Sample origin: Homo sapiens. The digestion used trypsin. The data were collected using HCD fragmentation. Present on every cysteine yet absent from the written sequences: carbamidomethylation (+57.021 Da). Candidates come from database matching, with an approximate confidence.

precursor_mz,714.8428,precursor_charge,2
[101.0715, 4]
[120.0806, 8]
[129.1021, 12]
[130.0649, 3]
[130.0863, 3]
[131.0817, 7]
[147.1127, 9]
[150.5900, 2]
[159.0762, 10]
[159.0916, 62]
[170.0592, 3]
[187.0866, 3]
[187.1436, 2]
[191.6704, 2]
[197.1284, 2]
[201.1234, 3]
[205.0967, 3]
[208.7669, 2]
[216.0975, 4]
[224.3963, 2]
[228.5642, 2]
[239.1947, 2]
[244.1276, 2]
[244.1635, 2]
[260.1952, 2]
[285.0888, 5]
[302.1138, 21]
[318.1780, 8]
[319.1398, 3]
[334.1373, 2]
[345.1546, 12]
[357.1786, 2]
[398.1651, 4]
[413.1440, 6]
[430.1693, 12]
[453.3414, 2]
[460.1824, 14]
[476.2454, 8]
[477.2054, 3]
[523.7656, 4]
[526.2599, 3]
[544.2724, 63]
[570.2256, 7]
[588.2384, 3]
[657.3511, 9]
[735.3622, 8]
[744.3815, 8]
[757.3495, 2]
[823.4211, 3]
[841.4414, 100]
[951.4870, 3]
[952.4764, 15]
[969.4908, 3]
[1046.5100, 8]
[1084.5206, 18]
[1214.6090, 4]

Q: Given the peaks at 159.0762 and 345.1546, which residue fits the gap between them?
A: The separation is 186.0784, consistent with tryptophan (W) at residue mass 186.0793.

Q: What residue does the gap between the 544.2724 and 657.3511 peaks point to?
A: The interval measures 113.0787 and matches leucine or isoleucine (L/I), residue mass 113.0841.

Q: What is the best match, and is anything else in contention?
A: SAWDQPSLPEGNK 0.99

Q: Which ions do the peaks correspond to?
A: 101.0715 [immonium Q]; 129.1021 [y1-H2O]; 130.0863 [y1-NH3]; 131.0817 [a2]; 147.1127 [y1]; 159.0762 [b2]; 159.0916 [immonium W]; 201.1234 [internal-SL]; 244.1276 [y2-NH3]; 302.1138 [internal-WD]; 318.1780 [y3]; 345.1546 [b3]; 398.1651 [internal-PEGN]; 430.1693 [internal-WDQ]; 460.1824 [b4]; 476.2454 [y9-H2O²⁺]; 526.2599 [y5-H2O]; 544.2724 [y5]; 570.2256 [b5-H2O]; 588.2384 [b5]; 657.3511 [y6]; 744.3815 [y7]; 823.4211 [y8-H2O]; 841.4414 [y8]; 951.4870 [y9-H2O]; 952.4764 [y9-NH3]; 969.4908 [y9]; 1084.5206 [y10]

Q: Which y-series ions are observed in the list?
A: y1, y3, y5, y6, y7, y8, y9 and y10.

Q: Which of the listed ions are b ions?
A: b2, b3, b4 and b5.

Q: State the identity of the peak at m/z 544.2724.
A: The m/z 544.2724 peak is y5, meaning the last 5 residues (PEGNK), charge 1+.